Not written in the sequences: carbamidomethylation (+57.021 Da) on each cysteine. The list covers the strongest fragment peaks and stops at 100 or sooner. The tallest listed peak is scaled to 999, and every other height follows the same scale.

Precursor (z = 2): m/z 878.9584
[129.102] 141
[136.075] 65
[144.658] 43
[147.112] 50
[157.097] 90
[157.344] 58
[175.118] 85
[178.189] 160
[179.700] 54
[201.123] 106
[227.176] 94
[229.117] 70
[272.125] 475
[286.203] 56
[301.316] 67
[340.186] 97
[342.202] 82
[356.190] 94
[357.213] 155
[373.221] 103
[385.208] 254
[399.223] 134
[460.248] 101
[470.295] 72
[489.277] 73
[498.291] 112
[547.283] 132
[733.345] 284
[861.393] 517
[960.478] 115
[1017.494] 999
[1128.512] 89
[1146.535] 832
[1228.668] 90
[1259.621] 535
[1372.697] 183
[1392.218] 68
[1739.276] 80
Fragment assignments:
m/z 129.102: a2
m/z 157.097: b2
m/z 175.118: y1
m/z 201.123: int(DL-28)
m/z 227.176: int(LL)
m/z 229.117: int(DL)
m/z 272.125: b3
m/z 342.202: int(DLL)
m/z 356.190: y3-17
m/z 357.213: a4
m/z 373.221: y3
m/z 385.208: b4
m/z 399.223: int(LEGV)
m/z 460.248: y4
m/z 470.295: a5
m/z 498.291: b5
m/z 547.283: y5
m/z 733.345: y7
m/z 960.478: y9
m/z 1017.494: y10
m/z 1146.535: y11
m/z 1259.621: y12
m/z 1372.697: y13
Top candidate: GVDLLLEGVQGESSPTR
How sure: high, 99%
Modifications: none
Chemical formula: C74H125N21O28
Error: +1.1 ppm
Explained intensity: 77%
Cleavages seen: 12 of 16
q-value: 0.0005
Precursor neutral mass: 1755.902 Da

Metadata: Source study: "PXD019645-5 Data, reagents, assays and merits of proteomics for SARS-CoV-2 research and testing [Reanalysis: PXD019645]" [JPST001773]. Proteins were digested with trypsin. Mass spectrometer: Orbitrap Fusion Lumos.